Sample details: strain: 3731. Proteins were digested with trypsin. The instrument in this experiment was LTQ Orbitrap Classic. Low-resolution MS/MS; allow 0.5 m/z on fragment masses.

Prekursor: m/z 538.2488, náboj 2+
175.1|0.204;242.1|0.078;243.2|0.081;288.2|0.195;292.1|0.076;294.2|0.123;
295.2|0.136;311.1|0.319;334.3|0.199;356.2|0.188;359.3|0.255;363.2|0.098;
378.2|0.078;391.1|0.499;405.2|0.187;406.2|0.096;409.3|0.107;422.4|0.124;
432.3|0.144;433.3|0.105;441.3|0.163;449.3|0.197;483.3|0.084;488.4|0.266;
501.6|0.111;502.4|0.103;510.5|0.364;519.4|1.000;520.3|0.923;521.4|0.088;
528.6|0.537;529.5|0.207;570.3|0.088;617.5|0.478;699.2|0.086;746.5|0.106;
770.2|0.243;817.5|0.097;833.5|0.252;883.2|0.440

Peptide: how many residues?
9 residues.

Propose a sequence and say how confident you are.
EEAEEEAIR, confident, 99%

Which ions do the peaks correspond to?
| m/z | ion |
|---|---|
| 175.1 | y(1) |
| 242.1 | b(2)-NH3 |
| 288.2 | y(2) |
| 359.3 | y(3) |
| 409.3 | y(7)²⁺ |
| 441.3 | b(4)-H2O |
| 488.4 | y(4) |
| 570.3 | b(5)-H2O |
| 617.5 | y(5) |
| 699.2 | b(6)-H2O |
| 746.5 | y(6) |
| 770.2 | b(7)-H2O |
| 817.5 | y(7) |

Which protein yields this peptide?
Proline--tRNA ligase (proS, Q8A988), residues 184 to 192.